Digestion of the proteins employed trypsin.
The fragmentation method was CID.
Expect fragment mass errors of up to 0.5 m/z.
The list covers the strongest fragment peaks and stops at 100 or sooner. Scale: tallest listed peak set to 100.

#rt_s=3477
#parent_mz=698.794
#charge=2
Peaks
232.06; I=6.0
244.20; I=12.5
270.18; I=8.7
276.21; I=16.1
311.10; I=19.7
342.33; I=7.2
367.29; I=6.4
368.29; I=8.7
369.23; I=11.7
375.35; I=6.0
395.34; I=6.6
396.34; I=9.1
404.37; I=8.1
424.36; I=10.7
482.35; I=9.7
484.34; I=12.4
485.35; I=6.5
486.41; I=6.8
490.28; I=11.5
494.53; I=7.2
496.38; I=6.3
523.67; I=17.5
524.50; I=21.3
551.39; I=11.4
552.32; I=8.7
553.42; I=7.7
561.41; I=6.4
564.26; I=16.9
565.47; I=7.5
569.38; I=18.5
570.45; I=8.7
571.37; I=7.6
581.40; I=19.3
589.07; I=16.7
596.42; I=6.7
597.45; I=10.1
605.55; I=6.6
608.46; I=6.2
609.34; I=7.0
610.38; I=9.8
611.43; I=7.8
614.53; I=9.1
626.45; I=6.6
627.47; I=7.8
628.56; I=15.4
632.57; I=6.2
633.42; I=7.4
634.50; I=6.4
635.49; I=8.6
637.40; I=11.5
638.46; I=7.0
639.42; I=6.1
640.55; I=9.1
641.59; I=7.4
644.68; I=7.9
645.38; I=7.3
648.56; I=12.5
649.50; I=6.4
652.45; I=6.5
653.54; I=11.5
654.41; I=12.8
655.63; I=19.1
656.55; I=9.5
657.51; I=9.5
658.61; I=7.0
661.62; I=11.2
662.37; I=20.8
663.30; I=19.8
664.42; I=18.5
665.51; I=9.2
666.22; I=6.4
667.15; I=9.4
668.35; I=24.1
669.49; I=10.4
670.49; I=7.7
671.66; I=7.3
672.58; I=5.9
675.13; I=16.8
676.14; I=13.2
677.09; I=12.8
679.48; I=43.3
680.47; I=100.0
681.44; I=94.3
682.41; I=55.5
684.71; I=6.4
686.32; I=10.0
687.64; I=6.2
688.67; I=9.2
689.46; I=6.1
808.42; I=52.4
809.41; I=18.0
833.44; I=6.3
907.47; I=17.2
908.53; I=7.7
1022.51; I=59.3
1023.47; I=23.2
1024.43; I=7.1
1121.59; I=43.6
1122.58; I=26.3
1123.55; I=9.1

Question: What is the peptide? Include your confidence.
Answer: TC[Propionamide]VDVDEC[Carbamidomethyl]ATGR
How sure: strong, 90%
Alternative assignments: none in contention

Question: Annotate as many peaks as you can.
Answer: {"y4": 404.37, "y5": 564.26, "y7": 808.42, "y8": 907.47, "y9": 1022.51, "y10": 1121.59, "y11(2+)": 648.56, "b2": 276.21, "b3": 375.35, "b4": 490.28, "b7": 833.44, "b6-18": 686.32, "y7 13C": 809.41, "y8 13C": 908.53, "y9 13C": 1023.47, "y10 13C": 1122.58}